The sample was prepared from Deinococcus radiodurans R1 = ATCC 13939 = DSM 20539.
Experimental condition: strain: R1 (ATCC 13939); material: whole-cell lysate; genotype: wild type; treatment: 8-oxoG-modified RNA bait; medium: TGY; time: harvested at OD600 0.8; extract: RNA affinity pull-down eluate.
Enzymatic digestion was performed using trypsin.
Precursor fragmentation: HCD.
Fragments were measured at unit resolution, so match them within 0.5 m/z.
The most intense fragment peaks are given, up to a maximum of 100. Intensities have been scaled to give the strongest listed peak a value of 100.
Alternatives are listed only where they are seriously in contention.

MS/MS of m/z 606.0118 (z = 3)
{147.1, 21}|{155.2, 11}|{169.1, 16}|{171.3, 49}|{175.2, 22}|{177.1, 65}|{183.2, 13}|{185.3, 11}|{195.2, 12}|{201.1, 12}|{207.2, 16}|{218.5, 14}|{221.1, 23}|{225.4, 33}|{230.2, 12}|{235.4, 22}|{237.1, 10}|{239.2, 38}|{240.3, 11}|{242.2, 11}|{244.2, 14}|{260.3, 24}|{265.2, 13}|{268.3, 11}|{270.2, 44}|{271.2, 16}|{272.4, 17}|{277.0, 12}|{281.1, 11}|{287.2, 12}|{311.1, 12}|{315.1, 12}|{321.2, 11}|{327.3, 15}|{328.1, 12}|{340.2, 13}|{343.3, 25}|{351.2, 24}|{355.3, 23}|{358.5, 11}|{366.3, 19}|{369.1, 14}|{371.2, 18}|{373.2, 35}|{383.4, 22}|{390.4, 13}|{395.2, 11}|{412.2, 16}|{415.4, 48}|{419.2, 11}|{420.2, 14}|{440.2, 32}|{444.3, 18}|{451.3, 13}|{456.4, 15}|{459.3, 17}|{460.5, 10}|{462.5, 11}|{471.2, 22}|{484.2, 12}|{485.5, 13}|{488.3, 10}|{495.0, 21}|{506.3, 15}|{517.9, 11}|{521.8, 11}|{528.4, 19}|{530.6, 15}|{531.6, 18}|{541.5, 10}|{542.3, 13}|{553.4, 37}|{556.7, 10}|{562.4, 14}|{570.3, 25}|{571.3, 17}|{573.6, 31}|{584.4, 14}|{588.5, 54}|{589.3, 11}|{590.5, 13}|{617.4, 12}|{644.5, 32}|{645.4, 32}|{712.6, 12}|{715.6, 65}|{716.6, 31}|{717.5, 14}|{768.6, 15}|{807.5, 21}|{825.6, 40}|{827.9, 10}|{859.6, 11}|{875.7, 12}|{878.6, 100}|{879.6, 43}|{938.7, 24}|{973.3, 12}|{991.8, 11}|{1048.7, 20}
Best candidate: VAVIGSGPSGIYAAEALLK (99%)
PTMs: none
Precursor error: -0.3 ppm
Share of listed intensity explained: 35%
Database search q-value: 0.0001
Taxon: Deinococcus radiodurans
Neutral mass: 1815.014 Da
Ion assignments:
147.1  y(1)
260.3  y(2)
373.2  y(3)
444.3  y(4)
573.6  y(5)
644.5  y(6)
715.6  y(7)
878.6  y(8)
991.8  y(9)
1048.7  y(10)
645.4  y(13)++
171.3  b(2)
270.2  b(3)
383.4  b(4)
584.4  b(7)
768.6  b(9)
825.6  b(10)
938.7  b(11)
440.2  b(5) or y(8)++
716.6  y(7) M+1
879.6  y(8) M+1